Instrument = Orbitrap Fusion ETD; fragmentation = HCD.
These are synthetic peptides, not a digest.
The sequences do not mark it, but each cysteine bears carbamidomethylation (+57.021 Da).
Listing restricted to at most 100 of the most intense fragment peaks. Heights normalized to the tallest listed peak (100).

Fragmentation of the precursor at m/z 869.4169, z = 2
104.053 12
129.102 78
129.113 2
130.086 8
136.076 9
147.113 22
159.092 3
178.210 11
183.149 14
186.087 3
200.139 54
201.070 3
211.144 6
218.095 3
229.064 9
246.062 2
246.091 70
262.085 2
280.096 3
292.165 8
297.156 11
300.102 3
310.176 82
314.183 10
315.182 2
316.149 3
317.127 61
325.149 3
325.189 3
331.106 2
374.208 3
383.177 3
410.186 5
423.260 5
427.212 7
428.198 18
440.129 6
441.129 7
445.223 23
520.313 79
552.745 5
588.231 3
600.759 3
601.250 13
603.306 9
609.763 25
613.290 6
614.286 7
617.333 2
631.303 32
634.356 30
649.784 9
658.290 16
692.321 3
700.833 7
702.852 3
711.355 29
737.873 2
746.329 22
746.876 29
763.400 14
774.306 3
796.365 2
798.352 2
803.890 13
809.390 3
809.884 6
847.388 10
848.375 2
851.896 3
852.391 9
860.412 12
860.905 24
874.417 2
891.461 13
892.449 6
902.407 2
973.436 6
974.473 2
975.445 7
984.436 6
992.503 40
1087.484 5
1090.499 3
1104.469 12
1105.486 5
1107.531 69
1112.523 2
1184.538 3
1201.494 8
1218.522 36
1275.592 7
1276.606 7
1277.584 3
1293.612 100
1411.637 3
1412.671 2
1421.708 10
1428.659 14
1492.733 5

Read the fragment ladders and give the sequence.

The 2+ precursor at m/z 869.4169 corresponds to a neutral mass of 1736.819 Da.

Starting from water plus a proton (19.018), the y series reads from the C-terminus:
y1 147.113: +128.095 = K
y2 310.176: +163.063 = Y
y3 423.260: +113.084 = L/I
y4 520.313: +97.053 = P
y5 634.356: +114.043 = N
y6 763.400: +129.044 = E
y7 891.461: +128.061 = Q
y8 992.503: +101.042 = T
y9 1107.531: +115.028 = D
y10 1293.612: +186.081 = W
y11 1421.708: +128.096 = K
y12 1492.733: +71.025 = A
Last y -> MH+ (whole peptide): 245.09 = tentatively M + N, order unknown

b-ion series, N-terminus onward, starting at 1.007 (a proton):
b2 246.091: +245.084 = tentatively M + N, order unknown
b3 317.127: +71.036 = A
b4 445.223: +128.096 = K
b5 631.303: +186.080 = W
b6 746.329: +115.026 = D
b(n) 1104.469: +358.140 = a gap, left open
b(n) 1218.522: +114.053 = N
b(n) 1428.659: +210.137 = tentatively L/I + P, order unknown
From the final b ion to the whole peptide (MH+ minus water): 291.16 = tentatively K + Y, order unknown

Putting the steps together: <gap 245.084>AKWDTQENPLYK. This is not a full sequence. Leu and Ile weigh the same, so both are written L.

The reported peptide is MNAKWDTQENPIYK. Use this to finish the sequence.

245.084: MN, 245.083 by calculation
The whole peptide comes to 1736.819 Da, against 1736.819 measured.

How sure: confident, 99%
Peak labels: y1 at 147.113, y2 at 310.176, y3 at 423.260, y4 at 520.313, y5 at 634.356, y6 at 763.400, y7 at 891.461, y8 at 992.503, y9 at 1107.531, y10 at 1293.612, y11 at 1421.708, y11^2 at 711.355, y12 at 1492.733, y12^2 at 746.876, y13^2 at 803.890, b2 at 246.091, b3 at 317.127, b4 at 445.223, b5 at 631.303, b6 at 746.329, b9 at 1104.469, b9^2 at 552.745, b10 at 1218.522, b10^2 at 609.763, b11^2 at 658.290, b12 at 1428.659, b13^2 at 796.365, y1-H2O at 129.102, y1-NH3 at 130.086, y2-H2O at 292.165, y5-NH3 at 617.333, y9-NH3 at 1090.499, y10-H2O at 1275.592, y12-H2O^2 at 737.873, b2-NH3 at 229.064, b3-NH3 at 300.102, b4-H2O at 427.212, b4-NH3 at 428.198, b5-H2O at 613.290, b10-NH3 at 1201.494, b10-H2O^2 at 600.759, b10-NH3^2 at 601.250, b12-NH3 at 1411.637, a2 at 218.095, a5 at 603.306, p-H2O^2 at 860.412, p-NH3^2 at 860.905, internal PI-CO at 183.149, internal NA at 186.087, internal AK at 200.139, internal PI at 211.144, internal NAK at 314.183, internal KW at 315.182, internal NPI at 325.189, internal PIY at 374.208, imm M at 104.053, imm Y at 136.076, imm W at 159.092, b9 M+1 at 1105.486, y10-H2O M+1 at 1276.606